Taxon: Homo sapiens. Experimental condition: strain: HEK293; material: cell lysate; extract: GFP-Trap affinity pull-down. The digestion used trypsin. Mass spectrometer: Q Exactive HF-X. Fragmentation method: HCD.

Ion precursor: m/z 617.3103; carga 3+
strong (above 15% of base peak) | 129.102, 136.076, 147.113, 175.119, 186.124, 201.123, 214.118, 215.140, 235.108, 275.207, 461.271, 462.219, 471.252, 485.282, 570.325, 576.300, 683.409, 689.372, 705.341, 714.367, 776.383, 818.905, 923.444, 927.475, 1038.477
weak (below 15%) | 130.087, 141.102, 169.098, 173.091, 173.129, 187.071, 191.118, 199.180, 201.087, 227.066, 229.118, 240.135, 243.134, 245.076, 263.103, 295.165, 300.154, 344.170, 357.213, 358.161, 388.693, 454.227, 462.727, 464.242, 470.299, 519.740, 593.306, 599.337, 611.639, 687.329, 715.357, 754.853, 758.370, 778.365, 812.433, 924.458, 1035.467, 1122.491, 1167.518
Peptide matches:
* NVKEVLEDFAEDGEKK, 0.99
Mods: none | Matched intensity: 75% | Organism: Homo sapiens
Fragment ions: 129.10 = y1-H2O+; 130.09 = y1-NH3+; 147.11 = y1+; 173.09 = int AE-CO; 186.12 = a2+; 187.07 = int GE; 201.09 = int AE; 201.12 = int EV-CO; 214.12 = b2+; 215.14 = int LE-CO; 227.07 = int ED-H2O; 229.12 = int EV; 235.11 = int DF-CO; 243.13 = int LE; 245.08 = int ED; 263.10 = int DF; 275.21 = y2+; 344.17 = y6-H2O++; 357.21 = int VKE; 358.16 = int LED; 388.69 = y7++; 454.23 = b4-NH3+; 461.27 = y4+; 464.24 = b8++; 470.30 = int KEVL; 471.25 = b4+; 519.74 = y9++; 570.33 = b5+; 576.30 = y5+; 611.64 = prec-NH3+++; 683.41 = b6+; 687.33 = y6-H2O+; 705.34 = y6+; 754.85 = y13++; 758.37 = y7-H2O+; 776.38 = y7+; 818.91 = y14++; 923.44 = y8+; 927.48 = b8+; 1038.48 = y9+; 1167.52 = y10+